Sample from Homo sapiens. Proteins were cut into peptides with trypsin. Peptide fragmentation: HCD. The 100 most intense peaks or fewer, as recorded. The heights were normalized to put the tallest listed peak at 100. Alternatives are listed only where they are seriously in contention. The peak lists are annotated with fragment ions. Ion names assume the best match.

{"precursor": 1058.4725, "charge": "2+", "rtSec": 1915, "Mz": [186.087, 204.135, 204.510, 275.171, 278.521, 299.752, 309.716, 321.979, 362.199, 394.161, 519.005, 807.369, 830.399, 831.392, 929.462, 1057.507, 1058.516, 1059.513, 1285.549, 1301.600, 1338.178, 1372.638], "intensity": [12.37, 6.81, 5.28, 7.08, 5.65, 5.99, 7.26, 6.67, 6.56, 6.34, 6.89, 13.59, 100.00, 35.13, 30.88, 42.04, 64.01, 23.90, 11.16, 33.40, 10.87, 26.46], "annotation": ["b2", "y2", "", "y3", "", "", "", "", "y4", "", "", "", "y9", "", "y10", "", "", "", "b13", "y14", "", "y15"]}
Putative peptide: GQEADLEAGGEEVPEANGSAGK picked at isotope +1 - good
PTMs: none
Molecular formula: C85H135N25O38
Source protein: Cell growth-regulating nucleolar protein (LYAR, Q9NX58)
Species: Homo sapiens
Precursor neutral mass: 2114.930 Da (M+1 peak)
Stretches of unproven order: G1-Q2, E3-E7, G9-E12, P14-G18, G21-K22